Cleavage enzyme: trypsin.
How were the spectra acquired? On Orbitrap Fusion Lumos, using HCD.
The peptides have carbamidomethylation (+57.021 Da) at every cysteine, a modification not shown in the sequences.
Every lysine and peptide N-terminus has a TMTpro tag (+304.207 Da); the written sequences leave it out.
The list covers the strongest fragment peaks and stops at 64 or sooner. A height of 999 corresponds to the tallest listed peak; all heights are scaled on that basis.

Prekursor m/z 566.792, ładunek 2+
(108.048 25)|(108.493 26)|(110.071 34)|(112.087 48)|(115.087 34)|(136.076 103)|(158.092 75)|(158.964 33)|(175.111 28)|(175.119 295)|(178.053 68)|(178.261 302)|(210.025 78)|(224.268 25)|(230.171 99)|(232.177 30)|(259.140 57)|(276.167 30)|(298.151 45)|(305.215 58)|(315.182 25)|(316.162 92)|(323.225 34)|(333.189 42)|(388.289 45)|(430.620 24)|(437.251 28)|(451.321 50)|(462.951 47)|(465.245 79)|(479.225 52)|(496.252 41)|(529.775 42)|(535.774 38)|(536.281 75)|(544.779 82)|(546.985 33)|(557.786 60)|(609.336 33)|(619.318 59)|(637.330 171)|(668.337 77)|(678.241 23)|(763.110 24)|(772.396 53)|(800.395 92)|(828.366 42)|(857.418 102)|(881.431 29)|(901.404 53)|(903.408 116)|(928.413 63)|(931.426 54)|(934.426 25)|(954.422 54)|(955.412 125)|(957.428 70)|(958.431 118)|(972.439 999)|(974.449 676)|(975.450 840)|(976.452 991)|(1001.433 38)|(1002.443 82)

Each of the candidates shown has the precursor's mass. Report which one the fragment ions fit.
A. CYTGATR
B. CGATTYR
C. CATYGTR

C: CATYGTR. b and y ions matched: 5 for A, 3 for B and 10 for C.

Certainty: 0.99
Peak labels: {"112.087": "immonium R-NH3", "136.076": "immonium Y", "158.092": "y1-NH3", "175.119": "y1", "259.140": "y2-NH3", "276.167": "y2", "305.215": "cleaved tag", "315.182": "y3-H2O", "316.162": "y3-NH3", "333.189": "y3", "437.251": "a1", "465.245": "b1", "479.225": "y4-NH3", "496.252": "y4", "536.281": "b2", "557.786": "precursor-H2O++", "609.336": "a3", "619.318": "b3-H2O", "637.330": "b3", "668.337": "y6", "772.396": "a4", "800.395": "b4", "857.418": "b5"}